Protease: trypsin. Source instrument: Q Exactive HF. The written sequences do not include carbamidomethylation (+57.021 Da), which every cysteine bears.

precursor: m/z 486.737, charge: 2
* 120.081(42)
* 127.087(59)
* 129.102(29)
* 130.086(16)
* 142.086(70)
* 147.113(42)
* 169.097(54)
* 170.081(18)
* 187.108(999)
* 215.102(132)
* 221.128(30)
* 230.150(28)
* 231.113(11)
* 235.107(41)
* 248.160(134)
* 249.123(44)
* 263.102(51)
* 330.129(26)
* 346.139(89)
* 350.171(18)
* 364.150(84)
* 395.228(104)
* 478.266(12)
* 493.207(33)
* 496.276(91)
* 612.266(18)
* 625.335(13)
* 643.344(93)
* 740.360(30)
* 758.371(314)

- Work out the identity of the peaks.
  y1 +K	147.113
y2 +T	248.160
y3 +F	395.228
y4 +T	496.276
y5 +F	643.344
y6 +D	758.371
b2 +DV	215.102
b3 +D	330.129
y1-18	129.102
y1-17	130.086
y2-18	230.150
y4-18	478.266
y5-18	625.335
y6-18	740.360
a2	187.108
int. FT-28	221.128
int. FT-18	231.113
int. DF-28	235.107
int. FT	249.123
int. DF	263.102
int. DFT-18	346.139
int. TFT	350.171
int. DFT	364.150
imm F	120.081

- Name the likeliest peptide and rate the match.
  DVDFTFTK - 99%

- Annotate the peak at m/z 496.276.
  You are looking at y4 at m/z 496.276, which corresponds to the last 4 residues (TFTK), charge 1+.